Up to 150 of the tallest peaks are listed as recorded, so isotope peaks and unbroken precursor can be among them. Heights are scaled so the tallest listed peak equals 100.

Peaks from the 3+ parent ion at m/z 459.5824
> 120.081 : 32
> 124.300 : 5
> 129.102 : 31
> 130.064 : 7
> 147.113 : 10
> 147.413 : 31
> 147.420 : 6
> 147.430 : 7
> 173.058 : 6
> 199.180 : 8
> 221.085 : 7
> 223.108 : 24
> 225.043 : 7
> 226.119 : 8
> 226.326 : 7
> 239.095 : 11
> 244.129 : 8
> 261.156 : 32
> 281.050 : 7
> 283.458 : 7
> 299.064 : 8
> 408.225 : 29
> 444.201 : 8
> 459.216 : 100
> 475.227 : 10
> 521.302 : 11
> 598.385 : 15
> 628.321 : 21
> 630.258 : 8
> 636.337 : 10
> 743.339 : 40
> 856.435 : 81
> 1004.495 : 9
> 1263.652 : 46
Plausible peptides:
1. IIRGWDDLFNK: firm, 99%
Formula: C64H97N17O17
Precursor error: +0.4 ppm
Matched intensity: 44%
Cleavages seen: 6 of 10
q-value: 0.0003
Neutral mass: 1375.725 Da
Residues whose order the peaks leave open: I2-D6
Annotation:
b7+ 856.435
y10+ 1263.652
immonium F 120.081
y2+ 261.156
y1-H2O+ 129.102
y3+ 408.225
y5+ 636.337
y1+ 147.113
y2-NH3+ 244.129
a2+ 199.180

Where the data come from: The study's record names Spodoptera frugiperda and Trichoplusia ni. Sample conditions: strain: High Five; material: cells; extract: tryptic peptides, high pH reversed-phase prefractionated; method: MaxQuant Andromeda peak list, HCD FTMS. The proteins were cleaved with trypsin. Peaks come from MaxQuant's processed lists, in which most multiply charged fragments are given as 1+.